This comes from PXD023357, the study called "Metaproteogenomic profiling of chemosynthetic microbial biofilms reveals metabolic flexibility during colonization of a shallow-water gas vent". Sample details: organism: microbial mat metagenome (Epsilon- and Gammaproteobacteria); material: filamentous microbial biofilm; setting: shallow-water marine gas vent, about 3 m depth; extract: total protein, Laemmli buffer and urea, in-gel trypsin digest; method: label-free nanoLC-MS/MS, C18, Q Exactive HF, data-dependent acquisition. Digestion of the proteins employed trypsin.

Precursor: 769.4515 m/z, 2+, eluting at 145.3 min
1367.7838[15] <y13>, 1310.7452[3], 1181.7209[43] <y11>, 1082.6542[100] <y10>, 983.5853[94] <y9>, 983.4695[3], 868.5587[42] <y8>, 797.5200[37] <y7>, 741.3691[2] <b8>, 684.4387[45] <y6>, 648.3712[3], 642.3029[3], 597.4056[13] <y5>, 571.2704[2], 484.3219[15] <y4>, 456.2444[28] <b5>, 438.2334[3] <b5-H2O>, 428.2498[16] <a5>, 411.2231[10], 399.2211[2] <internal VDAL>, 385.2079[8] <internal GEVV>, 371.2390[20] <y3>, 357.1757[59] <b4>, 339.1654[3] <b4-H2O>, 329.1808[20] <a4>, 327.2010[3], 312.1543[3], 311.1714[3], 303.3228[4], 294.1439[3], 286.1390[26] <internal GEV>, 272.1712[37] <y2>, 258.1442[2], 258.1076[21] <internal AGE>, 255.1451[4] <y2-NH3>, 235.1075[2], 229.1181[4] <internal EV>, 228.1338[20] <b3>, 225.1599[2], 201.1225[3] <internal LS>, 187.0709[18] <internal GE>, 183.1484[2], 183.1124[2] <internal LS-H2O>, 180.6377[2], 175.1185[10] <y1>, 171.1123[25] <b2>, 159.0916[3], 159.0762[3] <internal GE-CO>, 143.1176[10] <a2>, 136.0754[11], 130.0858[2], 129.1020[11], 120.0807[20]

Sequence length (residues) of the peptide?
Number of residues: 15.

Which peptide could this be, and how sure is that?
VAGEVVDALSIIVPR - 0.99

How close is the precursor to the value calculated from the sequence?
Theoretical m/z = 769.4510, thus error = +0.6 ppm.

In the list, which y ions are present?
y1, y2, y3, y4, y5, y6, y7, y8, y9, y10, y11 and y13.